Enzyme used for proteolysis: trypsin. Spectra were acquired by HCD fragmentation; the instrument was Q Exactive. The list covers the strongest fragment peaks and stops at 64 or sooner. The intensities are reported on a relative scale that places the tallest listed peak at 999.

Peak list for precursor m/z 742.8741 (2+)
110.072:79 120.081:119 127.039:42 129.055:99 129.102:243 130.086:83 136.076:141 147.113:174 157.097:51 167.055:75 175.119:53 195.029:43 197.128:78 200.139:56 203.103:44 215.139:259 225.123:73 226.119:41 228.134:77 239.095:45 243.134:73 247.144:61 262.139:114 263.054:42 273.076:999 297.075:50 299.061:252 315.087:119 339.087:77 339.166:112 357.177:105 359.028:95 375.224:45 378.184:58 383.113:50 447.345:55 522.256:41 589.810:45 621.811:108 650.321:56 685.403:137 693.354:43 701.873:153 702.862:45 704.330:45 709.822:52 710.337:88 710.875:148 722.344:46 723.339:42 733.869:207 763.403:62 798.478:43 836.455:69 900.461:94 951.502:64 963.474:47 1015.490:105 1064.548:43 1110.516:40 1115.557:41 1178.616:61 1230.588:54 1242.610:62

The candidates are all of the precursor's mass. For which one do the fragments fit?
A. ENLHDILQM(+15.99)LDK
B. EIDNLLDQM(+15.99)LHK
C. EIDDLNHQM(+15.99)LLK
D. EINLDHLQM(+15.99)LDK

Which one? D, EINLDHLQM(+15.99)LDK. The b and y ions that match come to 10 for A, 5 for B, 4 for C and 15 for D.

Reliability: 0.99
Interpreted peaks: 147.113 y1+ | 262.139 y2+ | 375.224 y3+ | 522.256 y4+ | 650.321 y5+ | 763.403 y6+ | 900.461 y7+ | 1015.490 y8+ | 1242.610 y10+ | 621.811 y10++ | 243.134 b2+ | 357.177 b3+ | 722.344 b6+ | 963.474 b8+ | 1110.516 b9+ | 129.102 y1-H2O+ | 130.086 y1-NH3+ | 1178.616 y10-CH4SO+ | 589.810 y10-CH4SO++ | 225.123 b2-H2O+ | 339.166 b3-H2O+ | 704.330 b6-H2O+ | 215.139 a2+ | 710.875 parent-CH4SO++ | 733.869 parent-H2O++ | 110.072 immonium H